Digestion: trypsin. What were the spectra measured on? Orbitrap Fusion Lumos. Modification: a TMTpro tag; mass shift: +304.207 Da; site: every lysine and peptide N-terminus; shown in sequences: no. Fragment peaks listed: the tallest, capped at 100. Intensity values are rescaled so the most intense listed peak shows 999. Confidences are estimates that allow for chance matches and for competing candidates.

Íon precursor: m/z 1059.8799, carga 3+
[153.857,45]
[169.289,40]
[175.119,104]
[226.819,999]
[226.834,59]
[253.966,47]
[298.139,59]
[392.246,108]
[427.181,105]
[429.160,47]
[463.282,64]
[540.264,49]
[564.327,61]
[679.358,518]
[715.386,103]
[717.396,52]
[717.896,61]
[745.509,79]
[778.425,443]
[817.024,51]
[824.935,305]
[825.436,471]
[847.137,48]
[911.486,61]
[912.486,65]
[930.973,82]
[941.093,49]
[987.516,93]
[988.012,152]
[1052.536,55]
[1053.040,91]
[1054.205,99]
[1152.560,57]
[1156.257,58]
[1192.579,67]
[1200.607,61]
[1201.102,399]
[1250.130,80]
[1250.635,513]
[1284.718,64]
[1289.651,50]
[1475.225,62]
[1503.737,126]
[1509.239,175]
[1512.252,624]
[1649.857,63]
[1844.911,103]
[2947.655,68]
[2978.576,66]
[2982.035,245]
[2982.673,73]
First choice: SATDVPAEELPDSEMFLLGRPMLQAR 90%
Chemical formula: C132[13C]7H226N34[15N]2O44S2 | Calculated monoisotopic mass: 3176.6171 Da | Precursor error: +0.3 ppm | Share of listed intensity explained: 42% | Stretches of unproven order: P6-E9, P11-D12, S13-R20, P21-A25
Assignments: 175.119 y1, 298.139 int. PAE, 392.246 b1, 427.181 int. PAEE, 429.160 int. PDSE, 463.282 b2, 540.264 int. PAEEL, 564.327 b3, 679.358 b4, 715.386 y6, 778.425 b5, 824.935 y14++, 825.436 y14++ isotope, 911.486 y8-NH3, 912.486 y8-NH3 isotope, 930.973 y16++, 987.516 y17++, 988.012 y17++ isotope, 1054.205 precursor-NH3+++, 1200.607 y21++, 1250.130 y22++, 1284.718 y11-NH3